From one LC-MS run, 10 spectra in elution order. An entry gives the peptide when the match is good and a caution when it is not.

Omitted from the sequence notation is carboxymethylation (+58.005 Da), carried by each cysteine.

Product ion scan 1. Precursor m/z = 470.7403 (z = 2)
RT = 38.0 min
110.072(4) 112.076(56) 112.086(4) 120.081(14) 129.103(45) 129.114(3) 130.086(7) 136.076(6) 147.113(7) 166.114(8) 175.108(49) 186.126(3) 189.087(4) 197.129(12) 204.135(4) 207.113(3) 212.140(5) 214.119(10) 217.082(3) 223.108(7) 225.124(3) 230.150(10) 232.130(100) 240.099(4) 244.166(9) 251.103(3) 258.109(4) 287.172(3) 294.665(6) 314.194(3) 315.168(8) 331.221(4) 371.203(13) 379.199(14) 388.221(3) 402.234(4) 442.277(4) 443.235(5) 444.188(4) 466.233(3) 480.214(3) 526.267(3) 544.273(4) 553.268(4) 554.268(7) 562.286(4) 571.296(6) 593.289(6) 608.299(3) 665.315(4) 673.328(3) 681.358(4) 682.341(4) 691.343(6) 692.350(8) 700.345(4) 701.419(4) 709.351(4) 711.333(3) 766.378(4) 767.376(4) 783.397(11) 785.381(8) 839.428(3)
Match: unassigned

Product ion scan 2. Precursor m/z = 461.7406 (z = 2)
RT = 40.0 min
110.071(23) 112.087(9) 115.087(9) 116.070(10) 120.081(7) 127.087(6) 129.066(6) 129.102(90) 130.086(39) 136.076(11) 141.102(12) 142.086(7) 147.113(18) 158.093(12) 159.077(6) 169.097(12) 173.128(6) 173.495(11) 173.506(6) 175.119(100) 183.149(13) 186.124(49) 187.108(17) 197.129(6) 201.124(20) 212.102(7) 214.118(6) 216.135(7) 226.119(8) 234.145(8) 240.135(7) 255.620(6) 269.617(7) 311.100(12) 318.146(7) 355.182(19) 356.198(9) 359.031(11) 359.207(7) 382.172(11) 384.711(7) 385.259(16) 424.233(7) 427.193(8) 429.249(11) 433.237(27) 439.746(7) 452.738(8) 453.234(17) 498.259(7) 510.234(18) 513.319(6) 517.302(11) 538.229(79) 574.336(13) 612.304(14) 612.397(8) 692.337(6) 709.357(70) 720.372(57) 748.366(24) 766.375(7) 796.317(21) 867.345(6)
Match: no confident match

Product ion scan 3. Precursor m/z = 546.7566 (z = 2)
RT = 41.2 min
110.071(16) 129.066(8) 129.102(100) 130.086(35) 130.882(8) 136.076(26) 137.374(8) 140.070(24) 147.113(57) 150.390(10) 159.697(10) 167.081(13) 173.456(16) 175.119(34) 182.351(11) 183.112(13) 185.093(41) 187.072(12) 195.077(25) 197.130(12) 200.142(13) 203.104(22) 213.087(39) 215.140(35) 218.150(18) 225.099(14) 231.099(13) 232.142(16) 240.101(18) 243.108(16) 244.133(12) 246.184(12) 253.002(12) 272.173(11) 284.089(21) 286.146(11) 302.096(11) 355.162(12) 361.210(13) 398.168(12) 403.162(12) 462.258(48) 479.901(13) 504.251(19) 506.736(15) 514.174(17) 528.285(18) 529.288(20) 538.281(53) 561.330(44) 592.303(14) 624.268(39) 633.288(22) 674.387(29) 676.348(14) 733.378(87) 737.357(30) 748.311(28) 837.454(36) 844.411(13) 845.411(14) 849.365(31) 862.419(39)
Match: ETEGDVTS[Formyl]VK - strong, 85%
Assigned peaks: 129.102 -> y1-H2O | 130.086 -> y1-NH3 | 147.113 -> y1 | 203.104 -> a2 | 213.087 -> b2-H2O | 231.099 -> b2 | 246.184 -> y2 | 361.210 -> y3 | 462.258 -> y4 | 514.174 -> b5-H2O | 561.330 -> y5 | 676.348 -> y6 | 733.378 -> y7 | 844.411 -> y8-H2O | 862.419 -> y8

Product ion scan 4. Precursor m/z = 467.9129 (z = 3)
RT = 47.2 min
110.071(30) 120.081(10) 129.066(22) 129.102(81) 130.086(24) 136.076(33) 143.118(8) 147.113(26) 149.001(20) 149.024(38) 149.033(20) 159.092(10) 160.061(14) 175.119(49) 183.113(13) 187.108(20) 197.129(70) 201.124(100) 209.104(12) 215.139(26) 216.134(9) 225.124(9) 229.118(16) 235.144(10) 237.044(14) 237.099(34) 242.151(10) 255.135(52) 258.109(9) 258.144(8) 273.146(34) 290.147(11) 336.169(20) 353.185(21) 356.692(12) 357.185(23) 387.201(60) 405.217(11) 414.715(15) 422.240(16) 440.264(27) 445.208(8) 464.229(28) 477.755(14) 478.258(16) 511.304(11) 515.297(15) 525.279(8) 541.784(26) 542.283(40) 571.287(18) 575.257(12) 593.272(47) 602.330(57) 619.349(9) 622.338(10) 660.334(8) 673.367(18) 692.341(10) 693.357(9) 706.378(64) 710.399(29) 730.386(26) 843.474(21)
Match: [Formyl]-AHVQEVAQHNLK - strong, 85%
Assigned peaks: 110.071 -> imm H | 129.102 -> y1-H2O | 130.086 -> y1-NH3 | 147.113 -> y1 | 209.104 -> a2 | 237.099 -> b2 | 336.169 -> b3 | 464.229 -> b4 | 511.304 -> y4 | 525.279 -> y9-NH3^2 | 575.257 -> b5-H2O | 593.272 -> b5 | 622.338 -> y5-NH3 | 692.341 -> b6 | 710.399 -> y6

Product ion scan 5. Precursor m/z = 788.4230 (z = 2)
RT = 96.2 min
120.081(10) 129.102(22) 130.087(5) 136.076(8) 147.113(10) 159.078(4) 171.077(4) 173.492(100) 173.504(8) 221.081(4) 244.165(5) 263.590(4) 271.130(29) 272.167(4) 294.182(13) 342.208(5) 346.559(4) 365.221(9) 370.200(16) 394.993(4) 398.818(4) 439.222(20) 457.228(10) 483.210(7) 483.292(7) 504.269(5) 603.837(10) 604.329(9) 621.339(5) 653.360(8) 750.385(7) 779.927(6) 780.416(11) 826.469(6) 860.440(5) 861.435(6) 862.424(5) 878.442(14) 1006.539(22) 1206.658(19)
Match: [Formyl]-ELVSLKQEQQAFK - strong, 90%
Assigned peaks: 120.081 -> imm F | 129.102 -> y1-H2O | 130.087 -> y1-NH3 | 147.113 -> y1 | 271.130 -> b2 | 294.182 -> y2 | 342.208 -> a3 | 365.221 -> y3 | 370.200 -> b3 | 439.222 -> b4-H2O | 457.228 -> b4 | 603.837 -> y10^2 | 621.339 -> y5 | 653.360 -> y11^2 | 750.385 -> y6 | 779.927 -> parent-NH3^2 | 826.469 -> b7 | 860.440 -> y7-H2O | 878.442 -> y7 | 1006.539 -> y8 | 1206.658 -> y10

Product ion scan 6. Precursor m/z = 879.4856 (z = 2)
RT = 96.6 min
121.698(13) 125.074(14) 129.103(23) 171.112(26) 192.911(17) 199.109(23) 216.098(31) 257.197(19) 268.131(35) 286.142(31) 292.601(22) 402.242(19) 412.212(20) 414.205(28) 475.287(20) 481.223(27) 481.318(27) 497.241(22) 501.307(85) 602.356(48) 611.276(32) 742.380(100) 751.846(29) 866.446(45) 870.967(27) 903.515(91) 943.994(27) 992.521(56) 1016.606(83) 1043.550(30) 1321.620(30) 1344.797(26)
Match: [Formyl]-GISQTNLITTVTPEKK - weak, 40%
Assigned peaks: 129.103 -> y1-H2O | 171.112 -> a2 | 199.109 -> b2 | 216.098 -> internal-SQ | 257.197 -> y2-H2O | 268.131 -> b3-H2O | 286.142 -> b3 | 414.205 -> b4 | 497.241 -> b5-H2O | 501.307 -> y4 | 602.356 -> y5 | 742.380 -> b7 | 903.515 -> y8 | 1016.606 -> y9

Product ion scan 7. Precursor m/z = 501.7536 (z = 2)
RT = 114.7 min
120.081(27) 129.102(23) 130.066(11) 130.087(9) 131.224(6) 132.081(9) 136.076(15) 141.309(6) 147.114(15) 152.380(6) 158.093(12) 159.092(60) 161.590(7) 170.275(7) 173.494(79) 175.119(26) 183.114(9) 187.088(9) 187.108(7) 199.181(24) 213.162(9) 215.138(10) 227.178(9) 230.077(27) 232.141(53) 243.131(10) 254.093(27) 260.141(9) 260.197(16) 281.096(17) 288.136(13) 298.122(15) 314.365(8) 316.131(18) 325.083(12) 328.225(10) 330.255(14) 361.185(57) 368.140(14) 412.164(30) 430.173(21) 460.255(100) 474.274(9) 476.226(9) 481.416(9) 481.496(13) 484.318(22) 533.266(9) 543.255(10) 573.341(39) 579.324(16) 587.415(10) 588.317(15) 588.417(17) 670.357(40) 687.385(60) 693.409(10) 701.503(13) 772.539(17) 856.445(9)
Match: [Formyl]-TWNLVEGR - strong, 90%
Assigned peaks: 158.093 -> y1-NH3 | 159.092 -> imm W | 175.119 -> y1 | 213.162 -> internal-LV | 232.141 -> y2 | 288.136 -> a2 | 298.122 -> b2-H2O | 316.131 -> b2 | 361.185 -> y3 | 412.164 -> b3-H2O | 430.173 -> b3 | 460.255 -> y4 | 543.255 -> b4 | 573.341 -> y5 | 670.357 -> y6-NH3 | 687.385 -> y6 | 856.445 -> y7-NH3

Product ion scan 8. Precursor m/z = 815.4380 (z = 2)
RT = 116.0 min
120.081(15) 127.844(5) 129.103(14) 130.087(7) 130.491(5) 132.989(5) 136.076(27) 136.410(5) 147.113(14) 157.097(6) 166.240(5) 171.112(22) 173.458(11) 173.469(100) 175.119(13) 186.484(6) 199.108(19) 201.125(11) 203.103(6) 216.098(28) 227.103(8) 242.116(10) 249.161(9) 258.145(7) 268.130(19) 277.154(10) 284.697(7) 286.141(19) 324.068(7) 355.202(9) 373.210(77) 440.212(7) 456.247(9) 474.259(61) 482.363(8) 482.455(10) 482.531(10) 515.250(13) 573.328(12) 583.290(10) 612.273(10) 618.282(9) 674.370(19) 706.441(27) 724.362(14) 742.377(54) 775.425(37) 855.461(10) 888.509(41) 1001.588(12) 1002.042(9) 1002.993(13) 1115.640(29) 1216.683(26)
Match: [Formyl]-GISQTNLITTVTPEK - moderate, 70%; alternatively GIS[Formyl]QTNLITTVTPEK - very weak, 15%
Too few site-determining ions to place the modification firmly.
Assigned peaks under the best match: 129.103 -> y1-H2O | 130.087 -> y1-NH3 | 147.113 -> y1 | 171.112 -> a2 | 199.108 -> b2 | 201.125 -> internal-IS | 203.103 -> internal-TT | 216.098 -> internal-SQ | 227.103 -> internal-PE | 258.145 -> a3 | 268.130 -> b3-H2O | 286.141 -> b3 | 355.202 -> y3-H2O | 373.210 -> y3 | 456.247 -> y4-H2O | 474.259 -> y4 | 515.250 -> b5 | 573.328 -> y5 | 674.370 -> y6 | 724.362 -> b7-H2O | 742.377 -> b7 | 775.425 -> y7 | 855.461 -> b8 | 888.509 -> y8 | 1001.588 -> y9 | 1115.640 -> y10 | 1216.683 -> y11

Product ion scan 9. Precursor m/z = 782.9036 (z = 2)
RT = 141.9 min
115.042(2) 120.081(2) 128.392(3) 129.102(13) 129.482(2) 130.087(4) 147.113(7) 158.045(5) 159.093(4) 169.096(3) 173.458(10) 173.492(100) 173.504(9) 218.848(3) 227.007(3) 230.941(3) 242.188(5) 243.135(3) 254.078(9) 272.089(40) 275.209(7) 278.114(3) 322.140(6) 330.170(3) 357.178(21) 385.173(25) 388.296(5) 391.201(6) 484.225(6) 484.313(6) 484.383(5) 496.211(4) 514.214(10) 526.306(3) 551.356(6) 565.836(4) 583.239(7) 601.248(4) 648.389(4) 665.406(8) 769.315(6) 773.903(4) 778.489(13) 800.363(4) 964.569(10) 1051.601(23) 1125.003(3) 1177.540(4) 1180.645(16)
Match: [Formyl]-ENLESWLNYLKK - strong, 90%
Assigned peaks: 129.102 -> y1-H2O | 130.087 -> y1-NH3 | 147.113 -> y1 | 158.045 -> b1 | 159.093 -> imm W | 242.188 -> internal-LK | 243.135 -> internal-LE | 254.078 -> b2-H2O | 272.089 -> b2 | 275.209 -> y2 | 278.114 -> internal-NY | 330.170 -> internal-LES | 357.178 -> a3 | 385.173 -> b3 | 388.296 -> y3 | 391.201 -> internal-LNY | 496.211 -> b4-H2O | 514.214 -> b4 | 526.306 -> y8^2 | 551.356 -> y4 | 583.239 -> b5-H2O | 601.248 -> b5 | 665.406 -> y5 | 769.315 -> b6-H2O | 773.903 -> parent-H2O^2 | 778.489 -> y6 | 964.569 -> y7 | 1051.601 -> y8 | 1180.645 -> y9

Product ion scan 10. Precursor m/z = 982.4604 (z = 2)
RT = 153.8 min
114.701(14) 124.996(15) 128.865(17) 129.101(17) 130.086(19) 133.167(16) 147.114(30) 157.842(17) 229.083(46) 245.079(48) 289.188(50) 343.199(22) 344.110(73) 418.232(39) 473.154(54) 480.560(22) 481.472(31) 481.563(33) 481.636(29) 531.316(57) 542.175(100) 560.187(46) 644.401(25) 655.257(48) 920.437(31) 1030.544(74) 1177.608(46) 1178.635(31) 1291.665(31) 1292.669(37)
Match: [Formyl]-EADESLNFEEQILEAAK - strong, 90%
Assigned peaks: 129.101 -> y1-H2O | 130.086 -> y1-NH3 | 147.114 -> y1 | 229.083 -> b2 | 245.079 -> internal-DE | 289.188 -> y3 | 344.110 -> b3 | 418.232 -> y4 | 473.154 -> b4 | 531.316 -> y5 | 542.175 -> b5-H2O | 560.187 -> b5 | 644.401 -> y6 | 655.257 -> b6-H2O | 1030.544 -> y9 | 1177.608 -> y10 | 1291.665 -> y11 | 1292.669 -> y11 M+1

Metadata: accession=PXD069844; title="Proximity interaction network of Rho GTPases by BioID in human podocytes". The analysed material came from Homo sapiens. The protease used was trypsin. MS used: Orbitrap Fusion.